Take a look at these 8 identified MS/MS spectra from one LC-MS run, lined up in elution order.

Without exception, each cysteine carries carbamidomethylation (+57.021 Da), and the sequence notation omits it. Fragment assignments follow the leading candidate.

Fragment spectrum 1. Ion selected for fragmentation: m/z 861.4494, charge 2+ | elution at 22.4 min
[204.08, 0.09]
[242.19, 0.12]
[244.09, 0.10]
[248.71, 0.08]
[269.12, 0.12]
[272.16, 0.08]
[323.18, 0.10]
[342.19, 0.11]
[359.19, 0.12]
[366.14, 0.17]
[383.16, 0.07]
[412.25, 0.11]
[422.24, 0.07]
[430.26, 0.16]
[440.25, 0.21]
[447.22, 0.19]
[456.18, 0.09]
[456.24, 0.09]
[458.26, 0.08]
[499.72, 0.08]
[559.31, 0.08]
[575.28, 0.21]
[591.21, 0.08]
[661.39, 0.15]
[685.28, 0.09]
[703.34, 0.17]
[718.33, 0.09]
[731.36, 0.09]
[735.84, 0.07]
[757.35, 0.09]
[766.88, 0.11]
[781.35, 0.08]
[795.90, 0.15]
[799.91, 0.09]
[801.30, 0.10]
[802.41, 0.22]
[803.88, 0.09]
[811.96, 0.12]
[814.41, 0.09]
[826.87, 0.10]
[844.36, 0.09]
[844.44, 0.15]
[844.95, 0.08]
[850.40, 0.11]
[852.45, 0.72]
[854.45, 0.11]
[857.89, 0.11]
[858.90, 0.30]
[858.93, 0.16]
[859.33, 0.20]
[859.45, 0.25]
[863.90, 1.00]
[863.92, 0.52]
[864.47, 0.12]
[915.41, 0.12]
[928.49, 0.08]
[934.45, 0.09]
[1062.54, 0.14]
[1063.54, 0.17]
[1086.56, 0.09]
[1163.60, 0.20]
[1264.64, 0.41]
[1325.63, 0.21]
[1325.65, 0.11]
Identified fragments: 661.39 [y6+] | 1062.54 [y10+] | 1163.60 [y11+] | 1264.64 [y12+] | 272.16 [b3+] | 359.19 [b4+] | 458.26 [b5+] | 559.31 [b6+] | 795.90 [y16-H2O++] | 440.25 [b5-H2O+] | 928.49 [b10-H2O+] | 430.26 [a5+] | 852.45 [prec-H2O++] | 1063.54 [y10+ iso1]
Candidates, best first: {"IGTSVTTGTQDSGELKK": "probable, 90%"}
Formula: C71H124N20O29; Cleavages seen: 6 of 16; Observed mass: 1720.884 Da

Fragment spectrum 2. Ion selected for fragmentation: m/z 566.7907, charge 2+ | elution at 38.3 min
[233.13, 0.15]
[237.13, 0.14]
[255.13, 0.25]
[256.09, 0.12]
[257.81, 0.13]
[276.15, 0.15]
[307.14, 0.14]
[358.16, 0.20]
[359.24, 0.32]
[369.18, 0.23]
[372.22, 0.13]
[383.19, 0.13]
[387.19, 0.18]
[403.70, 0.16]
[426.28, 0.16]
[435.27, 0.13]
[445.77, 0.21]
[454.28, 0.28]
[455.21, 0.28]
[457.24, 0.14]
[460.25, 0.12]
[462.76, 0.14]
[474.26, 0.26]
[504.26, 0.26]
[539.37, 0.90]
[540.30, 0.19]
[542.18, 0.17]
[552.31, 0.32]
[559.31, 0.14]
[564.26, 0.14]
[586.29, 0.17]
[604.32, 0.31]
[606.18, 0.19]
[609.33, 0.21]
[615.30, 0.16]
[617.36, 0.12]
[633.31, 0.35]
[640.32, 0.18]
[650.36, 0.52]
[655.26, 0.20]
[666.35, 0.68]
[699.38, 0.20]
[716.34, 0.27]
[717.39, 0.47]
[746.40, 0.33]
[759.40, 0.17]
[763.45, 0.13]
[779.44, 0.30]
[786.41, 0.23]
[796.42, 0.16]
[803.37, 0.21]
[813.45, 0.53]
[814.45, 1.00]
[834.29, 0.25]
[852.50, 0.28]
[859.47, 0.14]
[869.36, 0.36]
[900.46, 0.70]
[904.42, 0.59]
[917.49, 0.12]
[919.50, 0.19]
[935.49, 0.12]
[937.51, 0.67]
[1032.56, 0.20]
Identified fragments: 276.15 [y2+] | 504.26 [y4+] | 633.31 [y5+] | 746.40 [y6+] | 859.47 [y7+] | 387.19 [b4+] | 615.30 [y5-H2O+] | 256.09 [b3-H2O+] | 369.18 [b4-H2O+]
Candidates, best first: {"DTGLIEVEEK": "probable, 90%"}
Formula: C48H81N11O20; Cleavages seen: 5 of 9; Observed mass: 1131.567 Da

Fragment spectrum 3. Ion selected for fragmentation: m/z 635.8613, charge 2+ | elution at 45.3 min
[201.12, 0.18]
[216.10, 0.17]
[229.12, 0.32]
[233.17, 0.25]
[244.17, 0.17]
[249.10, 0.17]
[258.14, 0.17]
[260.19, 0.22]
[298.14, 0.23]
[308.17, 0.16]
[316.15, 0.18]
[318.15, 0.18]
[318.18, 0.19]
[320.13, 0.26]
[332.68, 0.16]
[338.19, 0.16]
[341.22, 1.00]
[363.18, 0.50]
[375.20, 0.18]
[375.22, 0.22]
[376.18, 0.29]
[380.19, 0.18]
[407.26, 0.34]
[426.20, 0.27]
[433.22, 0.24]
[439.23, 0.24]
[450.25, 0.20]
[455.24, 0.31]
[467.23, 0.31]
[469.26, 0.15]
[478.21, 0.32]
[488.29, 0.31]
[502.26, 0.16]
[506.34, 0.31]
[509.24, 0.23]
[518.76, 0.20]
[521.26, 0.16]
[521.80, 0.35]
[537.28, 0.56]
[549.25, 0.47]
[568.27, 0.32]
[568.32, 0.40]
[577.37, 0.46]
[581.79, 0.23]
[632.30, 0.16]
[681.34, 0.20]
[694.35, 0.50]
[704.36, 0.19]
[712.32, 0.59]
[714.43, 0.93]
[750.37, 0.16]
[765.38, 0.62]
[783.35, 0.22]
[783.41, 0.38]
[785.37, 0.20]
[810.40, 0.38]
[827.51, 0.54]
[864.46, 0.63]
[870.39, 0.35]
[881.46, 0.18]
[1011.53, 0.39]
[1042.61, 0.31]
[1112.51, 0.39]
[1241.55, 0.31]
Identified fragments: 260.19 [y2+] | 407.26 [y3+] | 506.34 [y4+] | 577.37 [y5+] | 714.43 [y6+] | 827.51 [y7+] | 1042.61 [y9+] | 521.80 [y9++] | 229.12 [b2+] | 316.15 [b3+] | 694.35 [b6+] | 765.38 [b7+] | 864.46 [b8+] | 1011.53 [b9+] | 298.14 [b3-H2O+] | 426.20 [b4-H2O+] | 201.12 [a2+] | 318.18 [internal-AVF] | 455.24 [internal-HAVF]
Candidates, best first: {"DLSQIHAVFIK": "secure, 99%"}
Formula: C59H95N15O16; Cleavages seen: 8 of 10; Observed mass: 1269.708 Da

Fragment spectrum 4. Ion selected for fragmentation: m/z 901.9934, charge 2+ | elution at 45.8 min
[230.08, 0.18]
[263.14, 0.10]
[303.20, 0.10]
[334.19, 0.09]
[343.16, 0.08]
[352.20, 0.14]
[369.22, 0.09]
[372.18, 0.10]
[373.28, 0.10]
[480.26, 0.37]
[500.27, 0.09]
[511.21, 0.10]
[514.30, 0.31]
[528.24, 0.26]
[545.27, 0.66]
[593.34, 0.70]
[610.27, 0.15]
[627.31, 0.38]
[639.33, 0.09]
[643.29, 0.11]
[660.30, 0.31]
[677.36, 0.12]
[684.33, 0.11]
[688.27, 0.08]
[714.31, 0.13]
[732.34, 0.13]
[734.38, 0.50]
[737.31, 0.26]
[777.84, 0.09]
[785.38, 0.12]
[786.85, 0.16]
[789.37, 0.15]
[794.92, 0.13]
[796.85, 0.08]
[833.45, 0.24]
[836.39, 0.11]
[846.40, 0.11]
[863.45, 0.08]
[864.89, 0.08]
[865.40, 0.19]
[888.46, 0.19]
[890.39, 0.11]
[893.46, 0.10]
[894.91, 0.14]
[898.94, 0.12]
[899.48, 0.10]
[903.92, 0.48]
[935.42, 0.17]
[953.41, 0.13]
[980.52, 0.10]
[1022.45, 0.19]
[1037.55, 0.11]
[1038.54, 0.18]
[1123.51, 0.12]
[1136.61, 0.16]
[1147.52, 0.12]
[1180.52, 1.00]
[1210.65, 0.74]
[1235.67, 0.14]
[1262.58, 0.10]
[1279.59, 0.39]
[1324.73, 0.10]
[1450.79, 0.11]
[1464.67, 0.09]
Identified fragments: 1210.65 [y11+] | 794.92 [y14++] | 352.20 [b3+] | 480.26 [b4+] | 593.34 [b5+] | 334.19 [b3-H2O+]
Candidates, best first: {"LTHQLPLVSAYSQFAK": "probable, 90%"}
Formula: C84H131N21O23; Cleavages seen: 4 of 15; Protein's organism: Arabidopsis thaliana; Observed mass: 1801.972 Da

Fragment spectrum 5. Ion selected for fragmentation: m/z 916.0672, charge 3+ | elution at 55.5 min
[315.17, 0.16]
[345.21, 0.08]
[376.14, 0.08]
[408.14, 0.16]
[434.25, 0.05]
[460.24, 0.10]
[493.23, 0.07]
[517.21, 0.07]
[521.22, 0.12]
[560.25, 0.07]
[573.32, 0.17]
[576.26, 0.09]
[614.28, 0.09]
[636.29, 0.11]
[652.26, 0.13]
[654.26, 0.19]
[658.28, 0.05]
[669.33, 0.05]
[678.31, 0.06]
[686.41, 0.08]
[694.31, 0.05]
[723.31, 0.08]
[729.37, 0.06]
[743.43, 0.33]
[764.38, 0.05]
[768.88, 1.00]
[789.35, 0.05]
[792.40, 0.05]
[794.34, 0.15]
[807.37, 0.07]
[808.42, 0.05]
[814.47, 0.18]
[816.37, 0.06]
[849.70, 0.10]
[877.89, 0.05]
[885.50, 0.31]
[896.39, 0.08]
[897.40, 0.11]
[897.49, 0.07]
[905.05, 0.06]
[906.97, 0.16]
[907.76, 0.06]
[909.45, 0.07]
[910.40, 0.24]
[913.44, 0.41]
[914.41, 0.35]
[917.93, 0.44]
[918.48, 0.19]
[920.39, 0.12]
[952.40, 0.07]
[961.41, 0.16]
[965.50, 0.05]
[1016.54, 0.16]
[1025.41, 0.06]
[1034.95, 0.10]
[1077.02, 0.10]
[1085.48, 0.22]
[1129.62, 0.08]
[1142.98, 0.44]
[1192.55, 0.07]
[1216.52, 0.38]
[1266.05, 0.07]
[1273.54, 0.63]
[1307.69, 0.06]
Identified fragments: 961.41 [y17++] | 1034.95 [y18++] | 1085.48 [y19++] | 1142.98 [y20++] | 1216.52 [y21++] | 1273.54 [y22++] | 315.17 [b3+] | 678.31 [b6+] | 877.89 [b15++] | 952.40 [y17-H2O++] | 807.37 [b7-H2O+] | 910.40 [prec-NH3+++]
Candidates, best first: {"SLNFDTFEEDAIEKDDIGNESDDK": "probable, 90%"}
Formula: C115H172N28O50; Cleavages seen: 7 of 23; Observed mass: 2745.180 Da

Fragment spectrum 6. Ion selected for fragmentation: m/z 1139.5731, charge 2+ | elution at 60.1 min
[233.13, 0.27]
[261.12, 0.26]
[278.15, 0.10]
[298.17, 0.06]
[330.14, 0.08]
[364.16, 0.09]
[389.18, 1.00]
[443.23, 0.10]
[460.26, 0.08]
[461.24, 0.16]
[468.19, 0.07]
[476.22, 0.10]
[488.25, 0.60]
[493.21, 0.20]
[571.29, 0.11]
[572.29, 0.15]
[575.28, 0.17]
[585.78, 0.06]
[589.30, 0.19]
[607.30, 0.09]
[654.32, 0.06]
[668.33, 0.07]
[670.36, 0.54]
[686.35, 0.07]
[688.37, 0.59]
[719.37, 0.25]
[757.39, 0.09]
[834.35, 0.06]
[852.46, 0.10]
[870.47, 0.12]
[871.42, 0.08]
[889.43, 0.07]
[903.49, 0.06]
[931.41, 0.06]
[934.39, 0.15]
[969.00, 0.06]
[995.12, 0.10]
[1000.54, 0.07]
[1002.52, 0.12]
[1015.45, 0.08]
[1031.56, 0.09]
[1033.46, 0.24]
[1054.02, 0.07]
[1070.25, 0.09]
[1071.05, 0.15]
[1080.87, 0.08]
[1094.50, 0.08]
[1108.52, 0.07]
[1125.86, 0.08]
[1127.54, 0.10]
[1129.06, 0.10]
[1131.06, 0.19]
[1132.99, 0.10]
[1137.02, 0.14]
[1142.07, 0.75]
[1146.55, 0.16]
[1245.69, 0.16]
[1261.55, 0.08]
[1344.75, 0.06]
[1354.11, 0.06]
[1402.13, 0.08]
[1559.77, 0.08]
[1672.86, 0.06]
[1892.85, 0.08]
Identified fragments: 364.16 [y3+] | 493.21 [y4+] | 719.37 [y6+] | 903.49 [y8+] | 1031.56 [y9+] | 1245.69 [y11+] | 1344.75 [y12+] | 934.39 [b10+] | 1033.46 [b11+] | 1146.55 [b12+] | 1559.77 [b16+] | 1672.86 [b17+] | 1015.45 [b11-H2O+] | 1131.06 [prec-NH3++]
Candidates, best first: {"VAGDGTTCATVLTQAILIEGCK": "probable, 90%"}
Formula: C95H164N26O34S2; Cleavages seen: 9 of 21; Observed mass: 2277.132 Da

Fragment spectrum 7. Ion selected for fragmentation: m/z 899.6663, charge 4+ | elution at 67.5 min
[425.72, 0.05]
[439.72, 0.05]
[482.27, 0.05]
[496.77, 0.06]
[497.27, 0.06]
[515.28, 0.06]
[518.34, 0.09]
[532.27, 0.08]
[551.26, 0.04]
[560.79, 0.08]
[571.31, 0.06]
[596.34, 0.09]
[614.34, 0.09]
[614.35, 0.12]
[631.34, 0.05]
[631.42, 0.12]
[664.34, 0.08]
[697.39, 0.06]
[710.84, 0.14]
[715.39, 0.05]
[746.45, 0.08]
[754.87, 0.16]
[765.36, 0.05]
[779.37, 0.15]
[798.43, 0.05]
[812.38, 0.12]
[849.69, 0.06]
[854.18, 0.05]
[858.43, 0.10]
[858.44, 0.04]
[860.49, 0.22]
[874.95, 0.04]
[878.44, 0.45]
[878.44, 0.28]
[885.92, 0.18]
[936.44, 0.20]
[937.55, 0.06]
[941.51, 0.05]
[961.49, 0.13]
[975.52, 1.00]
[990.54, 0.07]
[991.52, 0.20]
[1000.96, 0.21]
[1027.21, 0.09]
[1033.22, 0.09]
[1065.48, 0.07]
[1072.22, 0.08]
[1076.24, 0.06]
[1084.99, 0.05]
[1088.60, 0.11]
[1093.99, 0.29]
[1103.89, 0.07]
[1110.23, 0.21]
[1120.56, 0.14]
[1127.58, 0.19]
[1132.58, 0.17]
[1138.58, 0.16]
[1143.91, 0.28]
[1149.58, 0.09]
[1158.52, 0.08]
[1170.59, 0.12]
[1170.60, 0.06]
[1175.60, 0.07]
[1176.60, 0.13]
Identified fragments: 532.27 [y4+] | 631.34 [y5+] | 754.87 [y14++] | 812.38 [y15++] | 885.92 [y16++] | 936.44 [y17++] | 1000.96 [y18++] | 1065.48 [y19++] | 1093.99 [y20++] | 1158.52 [y21++] | 515.28 [b6+] | 614.35 [b7+] | 715.39 [b8+] | 1149.58 [b12+] | 1084.99 [y20-H2O++] | 497.27 [b6-H2O+] | 596.34 [b7-H2O+] | 697.39 [b8-H2O+] | 798.43 [b9-H2O+]
Candidates, best first: {"ATGATLVTTFADMEGEETFDPAHLGSADEVVEER": "probable, 90%"}
Formula: C153H235N39O59S; Cleavages seen: 14 of 33; Observed mass: 3594.636 Da

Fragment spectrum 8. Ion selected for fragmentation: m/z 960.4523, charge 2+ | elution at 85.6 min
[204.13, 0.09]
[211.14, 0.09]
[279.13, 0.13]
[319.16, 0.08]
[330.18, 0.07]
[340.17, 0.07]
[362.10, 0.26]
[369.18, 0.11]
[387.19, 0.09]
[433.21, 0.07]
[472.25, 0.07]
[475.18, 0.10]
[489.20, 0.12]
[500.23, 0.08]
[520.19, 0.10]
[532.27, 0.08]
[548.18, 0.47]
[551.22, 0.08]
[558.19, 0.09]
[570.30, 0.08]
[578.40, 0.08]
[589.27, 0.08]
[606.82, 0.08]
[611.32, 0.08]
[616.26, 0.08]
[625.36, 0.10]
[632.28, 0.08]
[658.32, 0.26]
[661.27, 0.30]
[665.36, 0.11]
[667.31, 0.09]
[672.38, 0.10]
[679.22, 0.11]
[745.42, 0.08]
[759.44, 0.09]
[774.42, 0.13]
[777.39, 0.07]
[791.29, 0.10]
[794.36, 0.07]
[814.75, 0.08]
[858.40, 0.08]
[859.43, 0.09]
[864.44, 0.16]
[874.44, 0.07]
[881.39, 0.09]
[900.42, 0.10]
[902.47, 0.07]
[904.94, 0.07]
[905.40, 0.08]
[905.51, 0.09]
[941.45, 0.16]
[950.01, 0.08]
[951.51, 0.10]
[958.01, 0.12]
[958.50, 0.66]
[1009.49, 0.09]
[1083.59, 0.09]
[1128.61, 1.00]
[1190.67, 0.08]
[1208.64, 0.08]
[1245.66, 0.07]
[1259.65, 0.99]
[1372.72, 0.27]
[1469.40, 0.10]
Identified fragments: 1128.61 [y9+] | 1259.65 [y10+] | 1372.72 [y11+] | 362.10 [b3+] | 548.18 [b4+] | 661.27 [b5+] | 520.19 [a4+]
Candidates, best first: {"DDMWIMPVEIVEWTR": "probable, 90%"}
Formula: C87H130N20O25S2; Cleavages seen: 4 of 14; Observed mass: 1918.890 Da

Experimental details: The material is from Arabidopsis thaliana. The study asks how the kinetochore protein KNL2 is degraded in Arabidopsis and tests the role of the APC/C ubiquitin ligase. Tagged KNL2 was affinity-purified from Arabidopsis suspension cells, and the co-purified proteins were identified by gel-based LC-MS/MS to find interaction partners, including ubiquitin-pathway proteins. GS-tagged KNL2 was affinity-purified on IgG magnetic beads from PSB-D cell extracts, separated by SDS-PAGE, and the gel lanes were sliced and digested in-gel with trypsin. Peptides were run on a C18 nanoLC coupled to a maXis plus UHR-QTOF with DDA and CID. The digestion used trypsin. These spectra were measured on maXis.